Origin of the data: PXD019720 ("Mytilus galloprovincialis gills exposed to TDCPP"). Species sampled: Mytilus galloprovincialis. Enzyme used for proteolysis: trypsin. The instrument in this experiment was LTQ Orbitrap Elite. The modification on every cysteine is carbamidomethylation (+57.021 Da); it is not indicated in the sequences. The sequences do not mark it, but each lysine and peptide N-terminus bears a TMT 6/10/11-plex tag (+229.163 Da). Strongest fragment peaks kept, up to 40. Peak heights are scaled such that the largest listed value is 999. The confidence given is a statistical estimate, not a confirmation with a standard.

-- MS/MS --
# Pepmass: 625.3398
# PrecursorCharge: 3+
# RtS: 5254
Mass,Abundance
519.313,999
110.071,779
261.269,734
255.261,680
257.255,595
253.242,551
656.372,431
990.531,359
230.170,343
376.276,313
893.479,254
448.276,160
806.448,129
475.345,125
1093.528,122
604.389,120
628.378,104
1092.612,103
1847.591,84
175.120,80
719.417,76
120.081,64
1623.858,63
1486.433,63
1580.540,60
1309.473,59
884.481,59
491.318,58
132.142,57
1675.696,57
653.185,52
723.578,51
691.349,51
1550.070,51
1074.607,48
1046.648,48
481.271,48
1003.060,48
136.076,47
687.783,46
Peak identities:
- immonium H, 110.071
- immonium F, 120.081
- tag ion, 230.170
- y1, 376.276
- b2, 448.276
- y2, 475.345
- a3, 491.318
- b3, 519.313
- y3, 604.389
- a4, 628.378
- b4, 656.372
- y4, 719.417
- y5, 806.448
- b6, 884.481
- y6, 893.479
- y7, 990.531
Possible peptides:
1. FAAHVEPSSDEVK: 0.99
Modified residues: only the fixed ones
Calculated monoisotopic mass: 1872.9987 Da
Precursor error: -0.6 ppm
Backbone bonds with an ion: 10 of 12
Protein: hydroxyacylglutathione hydrolase (MGAL_10B033463, A0A8B6E436)
Taxon: Mytilus galloprovincialis
Precursor neutral mass: 1872.998 Da
Stretches of unproven order: F1-A2, V5-E6